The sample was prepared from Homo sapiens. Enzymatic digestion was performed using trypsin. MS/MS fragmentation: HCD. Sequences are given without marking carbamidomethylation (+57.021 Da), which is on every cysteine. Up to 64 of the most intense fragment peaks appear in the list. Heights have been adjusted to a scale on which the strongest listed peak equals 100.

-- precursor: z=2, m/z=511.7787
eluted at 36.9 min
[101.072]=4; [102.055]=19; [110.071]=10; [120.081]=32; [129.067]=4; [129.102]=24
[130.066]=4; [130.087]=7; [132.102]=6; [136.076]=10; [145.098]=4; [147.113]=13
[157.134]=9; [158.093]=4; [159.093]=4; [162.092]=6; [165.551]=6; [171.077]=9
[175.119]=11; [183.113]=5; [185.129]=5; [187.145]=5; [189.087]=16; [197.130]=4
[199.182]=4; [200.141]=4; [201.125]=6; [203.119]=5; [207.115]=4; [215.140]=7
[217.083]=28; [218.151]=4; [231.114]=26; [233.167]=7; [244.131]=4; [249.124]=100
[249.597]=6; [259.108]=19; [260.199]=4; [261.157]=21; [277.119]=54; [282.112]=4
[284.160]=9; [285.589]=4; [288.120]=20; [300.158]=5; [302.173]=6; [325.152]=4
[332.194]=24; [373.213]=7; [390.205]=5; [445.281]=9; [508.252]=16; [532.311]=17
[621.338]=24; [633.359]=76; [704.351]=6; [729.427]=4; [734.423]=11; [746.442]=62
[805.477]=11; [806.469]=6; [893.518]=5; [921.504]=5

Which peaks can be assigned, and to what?
y1 +K	147.113
y2 +N	261.157
y3 +A	332.194
y4 +I	445.281
y5 +S	532.311
y6 +T	633.359
y7 +I	746.442
y8 +F	893.518
b2 +[Acetyl]-SF	277.119
b3 +I	390.205
y1-H2O	129.102
y1-NH3	130.087
y2-NH3	244.131
y7-NH3	729.427
b2-H2O	259.108
a1	102.055
a2	249.124
internal-IA-CO	157.134
internal-TS-H2O	171.077
internal-SI-H2O	183.113
internal-IA	185.129
internal-IT-CO	187.145
internal-TS	189.087
internal-IT-H2O	197.130
internal-SI	201.125
internal-IT	215.140
internal-ITS-H2O	284.160
internal-ITS	302.173
imm F	120.081

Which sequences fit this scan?
  [Acetyl]-SFITSIANK (prob. 99%)

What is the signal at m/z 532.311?
m/z 532.311 = y5; the last 5 residues (SIANK), charge 1+.

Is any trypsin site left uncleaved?
No, none.

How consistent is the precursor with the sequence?
The computed m/z is 511.7795; the error is therefore -1.5 ppm.